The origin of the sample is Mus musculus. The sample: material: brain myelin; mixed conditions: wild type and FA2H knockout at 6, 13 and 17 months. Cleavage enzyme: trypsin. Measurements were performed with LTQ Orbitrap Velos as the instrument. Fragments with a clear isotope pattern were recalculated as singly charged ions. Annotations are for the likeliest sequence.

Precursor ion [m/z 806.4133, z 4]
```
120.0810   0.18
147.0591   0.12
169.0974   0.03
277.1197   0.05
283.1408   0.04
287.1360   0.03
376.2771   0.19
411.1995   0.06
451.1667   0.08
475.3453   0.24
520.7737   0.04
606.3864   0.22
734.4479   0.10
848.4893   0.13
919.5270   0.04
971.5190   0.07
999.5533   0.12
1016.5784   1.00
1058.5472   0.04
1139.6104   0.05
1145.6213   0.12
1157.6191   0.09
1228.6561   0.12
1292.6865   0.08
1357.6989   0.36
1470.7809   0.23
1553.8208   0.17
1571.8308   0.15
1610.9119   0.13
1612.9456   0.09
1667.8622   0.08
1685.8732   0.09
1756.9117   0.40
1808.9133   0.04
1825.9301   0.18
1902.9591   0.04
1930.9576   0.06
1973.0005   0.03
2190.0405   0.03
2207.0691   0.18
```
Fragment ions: 120.08 (F immonium), 169.10 (int PA), 277.12 (int FE), 283.14 (int PAN), 287.14 (int TNA), 376.28 (y1), 411.20 (int PANQ), 451.17 (int C(pam)FE), 475.35 (y2), 520.77 (b7-H2O^2), 606.39 (y3), 734.45 (y4), 848.49 (y5), 919.53 (y6), 971.52 (b6), 999.55 (y7-NH3), 1016.58 (y7), 1058.55 (b7), 1139.61 (b8-H2O), 1145.62 (y8), 1157.62 (b8), 1228.66 (b9), 1292.69 (y9), 1357.70 (b10), 1470.78 (b11), 1553.82 (b12-H2O), 1571.83 (b12), 1667.86 (b13-H2O), 1685.87 (b13), 1756.91 (b14), 1902.96 (a15), 1930.96 (b15), 2190.04 (b17-NH3), 2207.07 (b17)
Candidates, best first:
1. (tmt)-AYHEQLSVAEITNAC(pam)FEPANQMVK(tmt) - 99%
Modified residues: a TMT 6/10/11-plex tag on the N-terminus, propionamide on C15 and a TMT 6/10/11-plex tag on K24
Calculated monoisotopic mass: 3221.6255 Da
Error: -0.4 ppm
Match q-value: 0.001
Neutral mass: 3221.624 Da